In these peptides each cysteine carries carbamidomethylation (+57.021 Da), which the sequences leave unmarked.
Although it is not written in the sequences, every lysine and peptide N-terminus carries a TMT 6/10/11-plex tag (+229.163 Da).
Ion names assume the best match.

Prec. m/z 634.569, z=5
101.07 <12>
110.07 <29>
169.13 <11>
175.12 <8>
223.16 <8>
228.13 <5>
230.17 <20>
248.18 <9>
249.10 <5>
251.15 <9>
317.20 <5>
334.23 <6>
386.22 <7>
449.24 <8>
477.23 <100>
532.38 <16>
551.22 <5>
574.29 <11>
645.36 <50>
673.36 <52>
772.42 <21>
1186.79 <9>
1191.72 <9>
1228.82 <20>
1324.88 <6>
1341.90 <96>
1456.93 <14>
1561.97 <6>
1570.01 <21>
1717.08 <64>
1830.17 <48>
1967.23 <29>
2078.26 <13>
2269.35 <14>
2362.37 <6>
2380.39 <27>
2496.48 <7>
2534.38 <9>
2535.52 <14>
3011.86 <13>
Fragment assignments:
y1	175.12
y2	532.38
y6	1228.82
y7	1341.90
y8	1456.93
y9	1570.01
y10	1717.08
y11	1830.17
y12	1967.23
y15	2269.35
y17	2496.48
b1	317.20
b2	477.23
b3	574.29
b4	673.36
b5	772.42
y7-NH3	1324.88
y13-NH3	2078.26
y16-NH3	2380.39
a2	449.24
a4	645.36
HL-CO internal	223.16
VQ internal	228.13
HL internal	251.15
Q immonium	101.07
H immonium	110.07
cleaved tag	230.17
Ranked matches:
1. SCPVVQSSQHLFLDLPKLEKR: 99%
Matched intensity: 87%
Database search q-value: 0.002
From protein: Methionine--tRNA ligase, cytoplasmic (MARS1, P56192)
Protein positions: 440-460
Protein's organism: Homo sapiens
Observed mass: 3167.809 Da

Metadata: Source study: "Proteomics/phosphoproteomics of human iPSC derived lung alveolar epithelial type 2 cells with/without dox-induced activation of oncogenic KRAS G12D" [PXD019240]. Sample species: Homo sapiens. The proteins were cleaved with trypsin. Analysis was carried out on Q Exactive HF-X. Processing: isotope clusters collapsed and converted to charge 1; other peaks left as measured.